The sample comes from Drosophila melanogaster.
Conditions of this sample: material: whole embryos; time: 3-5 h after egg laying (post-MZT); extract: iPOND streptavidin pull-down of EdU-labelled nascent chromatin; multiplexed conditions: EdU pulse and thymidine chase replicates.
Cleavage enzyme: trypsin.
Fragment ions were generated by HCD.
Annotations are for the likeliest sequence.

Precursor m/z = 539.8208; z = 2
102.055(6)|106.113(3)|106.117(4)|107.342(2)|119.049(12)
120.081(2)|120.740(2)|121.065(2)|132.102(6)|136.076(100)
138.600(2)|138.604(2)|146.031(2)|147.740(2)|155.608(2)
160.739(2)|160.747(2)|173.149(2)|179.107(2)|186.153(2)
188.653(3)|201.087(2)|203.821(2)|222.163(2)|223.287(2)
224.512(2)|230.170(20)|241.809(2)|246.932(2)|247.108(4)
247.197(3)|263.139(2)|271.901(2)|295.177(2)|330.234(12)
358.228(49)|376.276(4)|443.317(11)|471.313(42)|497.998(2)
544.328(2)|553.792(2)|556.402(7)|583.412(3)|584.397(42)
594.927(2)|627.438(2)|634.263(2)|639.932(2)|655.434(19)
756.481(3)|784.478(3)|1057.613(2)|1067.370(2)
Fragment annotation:
- 132.102: y1
- 358.228: b1
- 471.313: b2
- 584.397: b3
- 655.434: b4
- 784.478: b5
- 330.234: a1
- 443.317: a2
- 556.402: a3
- 627.438: a4
- 756.481: a5
- 201.087: internal AE
- 102.055: imm E
- 136.076: imm Y
- 230.170: whole tag
Ranked matches:
  (tmt)-QILAEYL (99%)
Mods: a TMT 6/10/11-plex tag on the N-terminus
Elemental formula: C48[13C]4H84N9[15N]O14
Calculated monoisotopic mass: 1077.6273 Da
Precursor error: -0.2 ppm
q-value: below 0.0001
From protein: HL05936p (Neos, Q7KLX0)
Residues: 377-383
Observed mass: 1077.627 Da
Order not fixed by the main ion series: none